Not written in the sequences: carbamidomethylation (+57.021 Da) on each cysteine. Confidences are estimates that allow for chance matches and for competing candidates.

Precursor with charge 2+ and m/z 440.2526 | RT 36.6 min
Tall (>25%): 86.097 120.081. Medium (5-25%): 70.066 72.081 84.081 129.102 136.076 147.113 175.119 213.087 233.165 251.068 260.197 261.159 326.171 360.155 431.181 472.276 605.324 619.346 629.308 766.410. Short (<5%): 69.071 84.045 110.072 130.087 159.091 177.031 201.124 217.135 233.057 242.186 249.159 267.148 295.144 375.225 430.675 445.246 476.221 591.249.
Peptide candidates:
- IFFPDIK (prob. 99%)
Formula: C45H66N8O10
Mass error: +0.5 ppm
Intensity explained: 76%
Bond coverage: 6 of 6
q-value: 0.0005
Residues the ladder does not order: none
Ion assignments:
* 70.066 = immonium P
* 84.081 = immonium K-NH3
* 86.097 = immonium L/I
* 120.081 = immonium F
* 129.102 = y1-H2O
* 130.087 = y1-NH3
* 147.113 = y1
* 213.087 = internal PD
* 233.165 = a2
* 242.186 = y2-H2O
* 260.197 = y2
* 261.159 = b2
* 267.148 = internal FF-CO
* 295.144 = internal FF
* 326.171 = internal PDI
* 360.155 = internal FPD
* 375.225 = y3
* 472.276 = y4
* 619.346 = y5
* 766.410 = y6

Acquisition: The analysed material came from Pocillopora acuta. Sample details: material: whole larvae (pool of 10); time: planula larva. The sample was digested using trypsin. For these measurements the instrument was Q Exactive HF and fragmentation was done by HCD.